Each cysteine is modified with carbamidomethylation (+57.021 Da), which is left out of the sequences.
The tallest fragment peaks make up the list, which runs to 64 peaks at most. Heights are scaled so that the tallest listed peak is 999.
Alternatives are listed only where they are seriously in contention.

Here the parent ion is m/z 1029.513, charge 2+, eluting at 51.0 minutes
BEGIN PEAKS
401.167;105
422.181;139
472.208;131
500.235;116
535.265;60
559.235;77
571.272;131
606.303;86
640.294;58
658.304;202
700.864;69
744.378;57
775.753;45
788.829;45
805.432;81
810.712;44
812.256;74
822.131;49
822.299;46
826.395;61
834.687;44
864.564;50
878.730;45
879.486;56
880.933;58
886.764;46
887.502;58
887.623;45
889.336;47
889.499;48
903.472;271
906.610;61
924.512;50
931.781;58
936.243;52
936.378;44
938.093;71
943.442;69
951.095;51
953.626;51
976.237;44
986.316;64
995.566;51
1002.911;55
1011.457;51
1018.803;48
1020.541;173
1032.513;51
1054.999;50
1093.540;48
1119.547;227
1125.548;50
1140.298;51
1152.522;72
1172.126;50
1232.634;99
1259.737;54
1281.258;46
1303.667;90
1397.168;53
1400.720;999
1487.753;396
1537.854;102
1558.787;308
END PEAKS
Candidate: AAEEVASPALSEPTVAISCR
Est. probability: 99%
Other candidates: none
PTMs: only the fixed ones
Intensity explained: 57%
Bonds covered: 12 of 19
Source protein: Nucleolar protein 5, putative (TGME49_205510, S8F8S4)
Residues: 394-413
Species: Toxoplasma gondii
Measured neutral mass: 2057.011 Da
Fragment ions:
  422.18 y3
  535.27 y4
  606.30 y5
  903.47 y8
  1032.51 y9
  1119.55 y10
  1232.63 y11
  1303.67 y12
  1400.72 y13
  700.86 y13++
  1487.75 y14
  744.38 y14++
  1558.79 y15
  401.17 b4
  500.24 b5
  571.27 b6
  658.30 b7
  826.40 b9
  640.29 b7-H2O

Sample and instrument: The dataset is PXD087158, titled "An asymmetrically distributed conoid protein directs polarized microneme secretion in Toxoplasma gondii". Origin (species): Toxoplasma gondii ME49. Conditions of this sample: extract: streptavidin enrichment of biotinylated proteins, in-gel tryptic digest. enzyme=trypsin.